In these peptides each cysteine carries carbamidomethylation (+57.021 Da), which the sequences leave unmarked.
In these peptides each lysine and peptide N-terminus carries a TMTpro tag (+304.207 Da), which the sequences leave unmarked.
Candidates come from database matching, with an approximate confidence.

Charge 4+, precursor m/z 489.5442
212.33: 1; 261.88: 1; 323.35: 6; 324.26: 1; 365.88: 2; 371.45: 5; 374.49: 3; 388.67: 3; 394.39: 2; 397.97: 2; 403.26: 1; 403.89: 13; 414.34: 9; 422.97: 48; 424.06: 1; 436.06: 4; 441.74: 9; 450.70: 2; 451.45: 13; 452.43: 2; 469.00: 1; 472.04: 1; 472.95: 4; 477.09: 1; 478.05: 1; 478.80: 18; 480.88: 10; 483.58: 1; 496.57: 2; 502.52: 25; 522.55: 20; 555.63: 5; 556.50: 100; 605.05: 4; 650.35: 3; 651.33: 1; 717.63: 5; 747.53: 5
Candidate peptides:
- KMDQPPQAK | secure, 98%
Monoisotopic mass: 1954.1492 Da
Backbone bonds with an ion: 5 of 8
Neutral mass: 1954.148 Da
Order not shown by the fragments: K1-Q4
Explained peaks:
* 374.49 = y4^2
* 422.97 = y5^2
* 451.45 = y1
* 452.43 = y1 M+1
* 522.55 = y2
* 556.50 = b4^2
* 605.05 = b5^2
* 650.35 = y3
* 651.33 = y3 M+1
* 717.63 = b7^2
* 747.53 = y4

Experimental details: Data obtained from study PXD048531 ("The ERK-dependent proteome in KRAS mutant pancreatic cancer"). The sample was obtained from Homo sapiens. Sample details: material: cultured cells; health: pancreatic ductal adenocarcinoma (KRAS mutant); extract: total peptides (global proteome); multiplexed conditions: SCH772984 1 uM vs vehicle (DMSO), 1 h and 24 h; fraction: 15. Proteolysis: trypsin. Note that the data were acquired on Orbitrap Fusion Lumos with CID fragmentation. Expect fragment mass errors of up to 0.5 m/z.